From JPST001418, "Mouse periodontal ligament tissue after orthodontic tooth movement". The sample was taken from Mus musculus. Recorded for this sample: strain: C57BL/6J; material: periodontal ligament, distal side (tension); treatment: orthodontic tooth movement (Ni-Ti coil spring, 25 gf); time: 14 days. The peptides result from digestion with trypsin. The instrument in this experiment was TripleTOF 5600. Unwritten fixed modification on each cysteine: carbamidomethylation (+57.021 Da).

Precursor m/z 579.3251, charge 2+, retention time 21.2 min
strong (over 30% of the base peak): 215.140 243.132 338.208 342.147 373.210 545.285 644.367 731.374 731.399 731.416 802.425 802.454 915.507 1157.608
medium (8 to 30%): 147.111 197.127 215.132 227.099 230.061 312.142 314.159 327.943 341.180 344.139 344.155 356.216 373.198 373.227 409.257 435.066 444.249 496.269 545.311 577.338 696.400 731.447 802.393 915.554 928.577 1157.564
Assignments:
ion	m/z
y1	147.11
a2	215.14
b2	243.13
b3-18	338.21
b3	356.22
y3	373.21
y4	444.25
b5-18	496.27
y5	545.29
y6	644.37
b7-18	696.40
y7	731.40
y8	802.43
y9	915.51
Shortlist:
  ELLASVTAPEK (prob. 0.99)
Mods: none
Error: +1.5 ppm
Share of listed intensity explained: 45%
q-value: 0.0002
Protein: Pigment epithelium-derived factor (Serpinf1, P97298)
Protein's organism: Mus musculus
Residues whose order the peaks leave open: E1-L2, P9-E10